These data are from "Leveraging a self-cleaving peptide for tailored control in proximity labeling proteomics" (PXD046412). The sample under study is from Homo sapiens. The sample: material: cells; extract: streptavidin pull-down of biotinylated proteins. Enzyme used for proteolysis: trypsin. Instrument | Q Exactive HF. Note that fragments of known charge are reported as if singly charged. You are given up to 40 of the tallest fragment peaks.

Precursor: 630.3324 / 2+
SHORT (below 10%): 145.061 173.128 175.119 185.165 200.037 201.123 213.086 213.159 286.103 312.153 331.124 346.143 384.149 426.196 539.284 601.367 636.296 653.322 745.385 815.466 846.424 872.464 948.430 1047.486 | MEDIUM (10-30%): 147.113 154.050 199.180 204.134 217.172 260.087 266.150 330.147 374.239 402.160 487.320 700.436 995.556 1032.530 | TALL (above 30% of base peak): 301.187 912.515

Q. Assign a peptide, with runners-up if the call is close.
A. ISM[Oxidation]PDVNLNLK - 0.90

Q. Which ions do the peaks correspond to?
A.
147.11,y1
374.24,y3
487.32,y4
601.37,y5
301.19,y5²⁺
700.44,y6
815.47,y7
912.52,y8
201.12,b2
995.56,y9-CH4SO
330.15,b3-H2O
173.13,a2
213.09,internal-PD
312.15,internal-PDV
426.20,internal-PDVN
539.28,internal-PDVNL
653.32,internal-PDVNLN

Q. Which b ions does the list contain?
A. b2.

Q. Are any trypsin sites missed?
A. None.

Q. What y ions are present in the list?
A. y1, y3, y4, y5, y6, y7 and y8.